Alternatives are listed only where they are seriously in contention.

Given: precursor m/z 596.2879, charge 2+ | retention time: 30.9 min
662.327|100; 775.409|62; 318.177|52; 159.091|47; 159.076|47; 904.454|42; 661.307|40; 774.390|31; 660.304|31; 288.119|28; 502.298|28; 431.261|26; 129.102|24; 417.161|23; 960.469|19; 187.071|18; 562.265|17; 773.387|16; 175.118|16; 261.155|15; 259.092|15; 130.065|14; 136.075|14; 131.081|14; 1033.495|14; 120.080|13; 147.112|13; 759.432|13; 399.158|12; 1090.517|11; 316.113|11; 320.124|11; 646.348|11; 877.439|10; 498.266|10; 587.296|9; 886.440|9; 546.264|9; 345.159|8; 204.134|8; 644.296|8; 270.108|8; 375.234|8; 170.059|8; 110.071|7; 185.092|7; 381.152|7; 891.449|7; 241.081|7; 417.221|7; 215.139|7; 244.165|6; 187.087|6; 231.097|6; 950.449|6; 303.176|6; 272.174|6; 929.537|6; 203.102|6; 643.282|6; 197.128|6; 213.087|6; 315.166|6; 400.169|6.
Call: TGEEIC(cam)ALGGGK
Match confidence: very high
Precursor mass error: +0.9 ppm
Neutral mass: 1190.561 Da
Ion assignments: 147.11 (y1); 204.13 (y2); 261.16 (y3); 318.18 (y4); 431.26 (y5); 502.30 (y6); 662.33 (y7); 775.41 (y8); 904.45 (y9); 1033.50 (y10); 1090.52 (y11); 159.08 (b2); 288.12 (b3); 417.16 (b4); 129.10 (y1-H2O); 886.44 (y9-H2O); 270.11 (b3-H2O); 131.08 (a2); 187.07 (GE internal); 241.08 (EE-H2O internal); 259.09 (EE internal); 316.11 (GEE internal); 345.16 (IC(cam)A internal)
Looks chimeric with: ETWLNENQR (2+), giving 175.12 (y1); 231.10 (b2); 303.18 (y2); 417.22 (y3); 546.26 (y4); 660.30 (y5); 773.39 (y6)

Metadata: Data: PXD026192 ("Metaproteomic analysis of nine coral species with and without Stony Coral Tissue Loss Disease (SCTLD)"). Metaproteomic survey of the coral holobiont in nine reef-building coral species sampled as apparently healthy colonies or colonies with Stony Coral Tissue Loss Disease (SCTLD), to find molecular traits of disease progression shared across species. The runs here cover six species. Proteolytic enzyme: trypsin. MS/MS acquired on Orbitrap Fusion Lumos.